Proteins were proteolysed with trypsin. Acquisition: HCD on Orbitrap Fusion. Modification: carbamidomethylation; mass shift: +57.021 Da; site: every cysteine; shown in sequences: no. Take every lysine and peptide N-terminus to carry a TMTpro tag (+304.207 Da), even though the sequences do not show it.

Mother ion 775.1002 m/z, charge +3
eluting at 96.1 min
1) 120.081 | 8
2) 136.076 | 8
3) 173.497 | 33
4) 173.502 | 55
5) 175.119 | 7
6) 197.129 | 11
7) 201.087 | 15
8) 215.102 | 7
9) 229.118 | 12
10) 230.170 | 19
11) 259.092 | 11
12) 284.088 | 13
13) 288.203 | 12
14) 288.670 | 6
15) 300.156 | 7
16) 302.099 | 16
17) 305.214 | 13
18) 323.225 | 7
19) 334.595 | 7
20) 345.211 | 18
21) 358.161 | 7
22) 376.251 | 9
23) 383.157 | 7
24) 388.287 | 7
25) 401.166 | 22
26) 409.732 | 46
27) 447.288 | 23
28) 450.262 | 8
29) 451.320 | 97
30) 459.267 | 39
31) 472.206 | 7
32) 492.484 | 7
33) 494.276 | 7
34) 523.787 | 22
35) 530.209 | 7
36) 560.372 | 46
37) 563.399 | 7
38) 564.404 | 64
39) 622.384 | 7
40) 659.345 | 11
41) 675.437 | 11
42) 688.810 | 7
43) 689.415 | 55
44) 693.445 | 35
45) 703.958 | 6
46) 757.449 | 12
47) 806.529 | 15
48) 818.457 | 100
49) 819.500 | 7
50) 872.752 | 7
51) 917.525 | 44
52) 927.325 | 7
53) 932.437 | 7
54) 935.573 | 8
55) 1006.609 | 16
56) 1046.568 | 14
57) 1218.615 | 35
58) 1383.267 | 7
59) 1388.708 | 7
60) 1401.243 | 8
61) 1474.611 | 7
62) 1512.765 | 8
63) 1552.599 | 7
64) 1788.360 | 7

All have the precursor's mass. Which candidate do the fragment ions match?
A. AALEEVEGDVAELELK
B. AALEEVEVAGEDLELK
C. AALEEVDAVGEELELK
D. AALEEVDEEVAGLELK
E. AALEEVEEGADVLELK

A
Matched b and y ion counts: 14 for A, 11 for B, 12 for C, 10 for D and 11 for E.

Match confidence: almost certain, 99%
Interpreted peaks:
818.457 → b5
451.320 → y1
564.404 → y2
689.415 → b4
560.372 → b3
917.525 → b6
1218.615 → b9
693.445 → y3
447.288 → b2
401.166 → int. VEGD
1006.609 → y6
302.099 → int. EGD
201.087 → int. AE
806.529 → y4
1046.568 → b7
284.088 → int. EGD-H2O
305.214 → intact tag
229.118 → int. EV
675.437 → y3-H2O
259.092 → int. EE
376.251 → b1
935.573 → y5
300.156 → int. VAE
358.161 → int. EEV
215.102 → int. DV